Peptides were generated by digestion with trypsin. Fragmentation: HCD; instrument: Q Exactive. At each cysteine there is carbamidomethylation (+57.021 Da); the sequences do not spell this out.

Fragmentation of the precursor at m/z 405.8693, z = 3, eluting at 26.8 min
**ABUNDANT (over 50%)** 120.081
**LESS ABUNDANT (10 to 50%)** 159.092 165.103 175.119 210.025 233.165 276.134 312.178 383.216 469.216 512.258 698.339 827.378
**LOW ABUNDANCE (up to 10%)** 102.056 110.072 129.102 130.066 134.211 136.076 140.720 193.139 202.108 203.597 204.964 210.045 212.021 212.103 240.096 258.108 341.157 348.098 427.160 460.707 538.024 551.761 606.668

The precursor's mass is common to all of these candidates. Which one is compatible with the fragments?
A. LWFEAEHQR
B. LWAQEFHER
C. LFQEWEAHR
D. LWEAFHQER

C; LFQEWEAHR. Matching b and y ions: 2 for A, 2 for B, 7 for C and 2 for D.

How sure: almost certain, 99%
Explained peaks: imm(F) = 120.081; y3 = 383.216; imm(W) = 159.092; a2 = 233.165; y1 = 175.119; y6 = 827.378; y5 = 698.339; y4 = 512.258; y7-H2O^2 = 469.216; y2 = 312.178; internal FQ = 276.134; y5-NH3^2 = 341.157; imm(H) = 110.072; y8^2 = 551.761; internal QE = 258.108; imm(E) = 102.056